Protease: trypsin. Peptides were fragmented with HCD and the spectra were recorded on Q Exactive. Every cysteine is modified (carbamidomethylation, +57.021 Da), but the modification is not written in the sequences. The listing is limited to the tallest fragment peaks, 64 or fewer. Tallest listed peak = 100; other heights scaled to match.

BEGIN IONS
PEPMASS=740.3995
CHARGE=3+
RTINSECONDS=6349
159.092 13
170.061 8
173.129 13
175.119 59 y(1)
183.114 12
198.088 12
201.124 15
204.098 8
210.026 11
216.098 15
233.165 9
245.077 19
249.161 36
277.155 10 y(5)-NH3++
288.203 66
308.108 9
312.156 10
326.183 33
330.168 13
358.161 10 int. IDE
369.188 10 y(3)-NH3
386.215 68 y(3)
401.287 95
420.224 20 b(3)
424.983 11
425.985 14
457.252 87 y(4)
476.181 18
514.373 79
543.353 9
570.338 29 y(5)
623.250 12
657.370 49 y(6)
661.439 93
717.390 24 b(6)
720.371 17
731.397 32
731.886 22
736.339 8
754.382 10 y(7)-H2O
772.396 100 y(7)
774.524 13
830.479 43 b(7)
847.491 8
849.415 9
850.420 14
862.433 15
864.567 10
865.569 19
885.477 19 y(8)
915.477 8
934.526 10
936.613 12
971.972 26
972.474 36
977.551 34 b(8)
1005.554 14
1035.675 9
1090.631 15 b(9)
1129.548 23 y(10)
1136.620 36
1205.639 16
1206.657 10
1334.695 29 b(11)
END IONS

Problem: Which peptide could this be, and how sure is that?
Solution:
1) KYQPSIIFIDEIDSIAPNR	0.99

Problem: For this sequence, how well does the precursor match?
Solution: Taking 740.3951 as the calculated m/z, the error equals +6.0 ppm.

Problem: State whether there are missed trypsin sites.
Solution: Number missed: 1, directly after K1.